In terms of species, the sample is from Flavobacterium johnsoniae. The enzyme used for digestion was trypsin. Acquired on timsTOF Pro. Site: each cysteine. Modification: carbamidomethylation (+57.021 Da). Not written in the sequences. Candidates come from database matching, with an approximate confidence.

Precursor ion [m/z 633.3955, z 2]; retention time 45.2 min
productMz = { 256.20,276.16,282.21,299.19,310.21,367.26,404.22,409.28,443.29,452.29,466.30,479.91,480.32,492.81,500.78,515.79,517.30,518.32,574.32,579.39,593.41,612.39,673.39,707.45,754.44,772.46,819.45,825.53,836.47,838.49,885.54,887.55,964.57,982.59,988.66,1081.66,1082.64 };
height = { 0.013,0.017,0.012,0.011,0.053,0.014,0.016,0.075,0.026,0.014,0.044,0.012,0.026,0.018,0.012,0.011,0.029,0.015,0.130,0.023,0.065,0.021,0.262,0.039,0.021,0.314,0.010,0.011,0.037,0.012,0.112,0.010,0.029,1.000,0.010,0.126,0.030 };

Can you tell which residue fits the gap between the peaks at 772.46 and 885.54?
Spacing 113.08 -> leucine or isoleucine (L/I), residue mass 113.08.

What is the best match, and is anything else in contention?
IAVPLVVGLQEK
Confidence in the match: 0.99

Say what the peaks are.
256.20	a3
276.16	y2
404.22	y3
409.28	int. VPLV
466.30	int. PLVVG
517.30	y4
574.32	y5
579.39	int. PLVVGL
593.41	b6
673.39	y6
754.44	y7-H2O
772.46	y7
885.54	y8
964.57	y9-H2O
982.59	y9
1081.66	y10